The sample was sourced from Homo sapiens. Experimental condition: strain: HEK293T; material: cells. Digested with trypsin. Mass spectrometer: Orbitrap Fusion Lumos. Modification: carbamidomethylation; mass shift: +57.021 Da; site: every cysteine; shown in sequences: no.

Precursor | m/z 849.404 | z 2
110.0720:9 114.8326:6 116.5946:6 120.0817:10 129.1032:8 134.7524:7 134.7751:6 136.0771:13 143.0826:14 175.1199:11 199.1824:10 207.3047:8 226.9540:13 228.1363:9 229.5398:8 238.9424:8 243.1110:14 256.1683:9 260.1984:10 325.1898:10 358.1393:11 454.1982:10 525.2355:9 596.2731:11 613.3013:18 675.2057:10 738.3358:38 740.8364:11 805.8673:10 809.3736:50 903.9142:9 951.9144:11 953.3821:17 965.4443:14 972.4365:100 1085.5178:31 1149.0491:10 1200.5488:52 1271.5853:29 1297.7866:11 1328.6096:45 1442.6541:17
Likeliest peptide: AALNGADIYAGCCTLK (99%)
Modified residues: only the fixed ones
Molecular formula: C71H116N20O24S2
Theoretical neutral mass: 1696.7913 Da
Explained intensity: 67%
Species: Homo sapiens
Observed mass: 1696.793 Da
Order taken from the database: G11-T14, L15-K16
Fragment matches: y(1)-H2O at 129.10 | imm(Y) at 136.08 | b(2) at 143.08 | internal LN at 228.14 | internal NGA at 243.11 | b(3) at 256.17 | y(2) at 260.20 | internal NGAD at 358.14 | b(7)-NH3 at 596.27 | b(7) at 613.30 | y(6) at 738.34 | y(7) at 809.37 | y(8) at 972.44 | y(9) at 1085.52 | y(10) at 1200.55 | y(11) at 1271.59 | y(12) at 1328.61 | y(13) at 1442.65